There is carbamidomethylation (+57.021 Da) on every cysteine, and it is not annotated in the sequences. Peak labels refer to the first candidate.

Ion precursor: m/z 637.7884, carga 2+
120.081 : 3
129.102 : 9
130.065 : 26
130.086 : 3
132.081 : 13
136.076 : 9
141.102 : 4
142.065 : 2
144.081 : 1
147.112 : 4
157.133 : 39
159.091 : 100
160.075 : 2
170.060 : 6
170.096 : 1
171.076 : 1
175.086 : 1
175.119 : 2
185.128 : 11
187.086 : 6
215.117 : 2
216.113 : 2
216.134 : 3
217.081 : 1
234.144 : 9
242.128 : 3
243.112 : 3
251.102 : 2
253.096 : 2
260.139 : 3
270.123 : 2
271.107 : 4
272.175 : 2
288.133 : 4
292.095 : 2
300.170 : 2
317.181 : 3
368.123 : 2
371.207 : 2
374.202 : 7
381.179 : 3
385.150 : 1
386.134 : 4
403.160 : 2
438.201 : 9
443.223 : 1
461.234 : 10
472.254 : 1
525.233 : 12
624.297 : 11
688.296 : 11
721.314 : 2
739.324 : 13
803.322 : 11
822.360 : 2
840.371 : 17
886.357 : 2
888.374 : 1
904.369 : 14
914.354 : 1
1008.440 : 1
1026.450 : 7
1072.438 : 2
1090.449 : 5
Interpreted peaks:
  129.102 y1-H2O
  130.086 y1-NH3
  136.076 Imm-Y
  147.112 y1
  157.133 a2
  159.091 Imm-W
  185.128 b2
  216.134 y2-H2O
  217.081 internal-TD
  234.144 y2
  251.102 internal-YS
  260.139 internal-WT-CO
  270.123 internal-WT-H2O
  272.175 internal-LW-CO
  288.133 internal-WT
  292.095 internal-SGM(ox)
  300.170 internal-LW
  317.181 y3-CH4SO
  371.207 b3
  374.202 y4-CH4SO
  381.179 y3
  385.150 internal-WTD-H2O
  403.160 internal-WTD
  438.201 y4
  461.234 y5-CH4SO
  472.254 b4
  525.233 y5
  624.297 y6-CH4SO
  688.296 y6
  739.324 y7-CH4SO
  803.322 y7
  840.371 y8-CH4SO
  886.357 y8-H2O
  904.369 y8
  1026.450 y9-CH4SO
  1072.438 y9-H2O
  1090.449 y9
Top candidate: ALWTDYSGM(ox)SK
Assignment confidence: 0.99
Bonds covered: 9 of 10
Protein match: Hydrazine synthase subunit alpha (kuste2861, Q1Q0T2)
Organism: Kuenenia stuttgartiensis
Measured neutral mass: 1273.562 Da
Order not shown by the fragments: A1-L2

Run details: The study covers Candidatus Kuenenia stuttgartensis and Candidatus Brocadia sapporoensis. Experimental condition: material: enrichment culture biomass. Proteins were cut into peptides with trypsin. Fragmentation: HCD; instrument: Q Exactive.